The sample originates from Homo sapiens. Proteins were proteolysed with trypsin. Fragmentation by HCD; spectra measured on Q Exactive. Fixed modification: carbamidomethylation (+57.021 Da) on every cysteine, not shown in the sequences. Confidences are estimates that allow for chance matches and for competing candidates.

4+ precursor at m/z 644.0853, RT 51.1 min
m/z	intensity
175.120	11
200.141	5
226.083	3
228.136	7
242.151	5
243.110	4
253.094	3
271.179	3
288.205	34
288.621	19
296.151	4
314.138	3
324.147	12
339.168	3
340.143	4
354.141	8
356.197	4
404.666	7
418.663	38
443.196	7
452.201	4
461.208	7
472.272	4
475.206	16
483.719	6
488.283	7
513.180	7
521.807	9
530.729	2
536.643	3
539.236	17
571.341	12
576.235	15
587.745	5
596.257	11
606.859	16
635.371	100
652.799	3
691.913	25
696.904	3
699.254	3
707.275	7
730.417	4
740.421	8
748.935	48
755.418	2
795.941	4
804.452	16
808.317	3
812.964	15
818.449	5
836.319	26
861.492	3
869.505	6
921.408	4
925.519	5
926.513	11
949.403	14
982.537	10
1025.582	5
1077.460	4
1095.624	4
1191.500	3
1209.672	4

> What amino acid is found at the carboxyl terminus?
That is arginine (R).

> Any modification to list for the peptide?
No, none.

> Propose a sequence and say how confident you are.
{"HWHDMELQNLGAVVGRLEAELR": "99%"}

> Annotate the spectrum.
y1 = 175.120, internal NL-28 = 200.141, internal NL = 228.136, internal LQ = 242.151, internal QN = 243.110, internal HD = 253.094, y2-17 = 271.179, y2 = 288.205, b4^2 = 288.621, a2 = 296.151, b2 = 324.147, b5^2 = 354.141, internal LQN = 356.197, b6^2 = 418.663, b3-18 = 443.196, b3 = 461.208, y8^2 = 472.272, b7^2 = 475.206, y4 = 488.283, internal HDME = 513.180, y9^2 = 521.807, b8^2 = 539.236, y10^2 = 571.341, b4 = 576.235, b9-17^2 = 587.745, b9^2 = 596.257, y11^2 = 606.859, y12^2 = 635.371, b10^2 = 652.799, y13^2 = 691.913, b5 = 707.275, y6 = 730.417, y14-17^2 = 740.421, y14^2 = 748.935, y15-17^2 = 804.452, y15^2 = 812.964, b6 = 836.319, y16^2 = 869.505, a7 = 921.408, y8-18 = 925.519, y8-17 = 926.513, b7 = 949.403, y9-17 = 1025.582, b8 = 1077.460, b9 = 1191.500

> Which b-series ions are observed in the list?
b2, b3, b4, b5, b6, b7, b8, b9 and b10.

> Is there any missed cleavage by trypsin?
1, namely after R16.

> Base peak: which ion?
m/z 635.371 is labelled y12^2, which refers to the last 12 residues (GAVVGRLEAELR), charge 2+.